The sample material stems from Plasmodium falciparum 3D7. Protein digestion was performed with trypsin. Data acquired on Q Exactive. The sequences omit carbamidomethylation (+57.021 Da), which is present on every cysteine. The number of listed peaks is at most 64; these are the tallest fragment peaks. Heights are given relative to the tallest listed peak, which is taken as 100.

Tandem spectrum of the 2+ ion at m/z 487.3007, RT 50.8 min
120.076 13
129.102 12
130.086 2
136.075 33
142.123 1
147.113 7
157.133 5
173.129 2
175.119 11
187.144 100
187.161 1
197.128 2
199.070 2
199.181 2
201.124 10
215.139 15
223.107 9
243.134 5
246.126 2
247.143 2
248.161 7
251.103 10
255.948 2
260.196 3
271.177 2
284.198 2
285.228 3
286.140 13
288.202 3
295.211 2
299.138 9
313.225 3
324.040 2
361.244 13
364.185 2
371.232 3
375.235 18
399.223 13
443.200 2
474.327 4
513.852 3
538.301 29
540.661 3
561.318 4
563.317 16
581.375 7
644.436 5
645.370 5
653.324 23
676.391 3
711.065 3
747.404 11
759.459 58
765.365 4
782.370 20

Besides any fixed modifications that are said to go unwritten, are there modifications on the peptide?
No, there is none to report.

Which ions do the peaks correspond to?
147.113  y(1)+
248.161  y(2)+
361.244  y(3)+
474.327  y(4)+
644.436  y(6)+
759.459  y(7)+
215.139  b(2)+
129.102  y(1)-H2O+
130.086  y(1)-NH3+
371.232  y(7)-H2O++
197.128  b(2)-H2O+
187.144  a(2)+
284.198  int GII
286.140  int IDG
399.223  int IDGI

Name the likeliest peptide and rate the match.
1. TIDGIILTK [99%]
Likely also present: KALSYLEDYSLR, 3+, precursor 486.59. Ions: y(1)+ 175.119, y(2)+ 288.202, b(3)+ 313.225, y(3)+ 375.235, y(4)+ 538.301, b(5)+ 563.317, y(5)+ 653.324, y(6)+ 782.370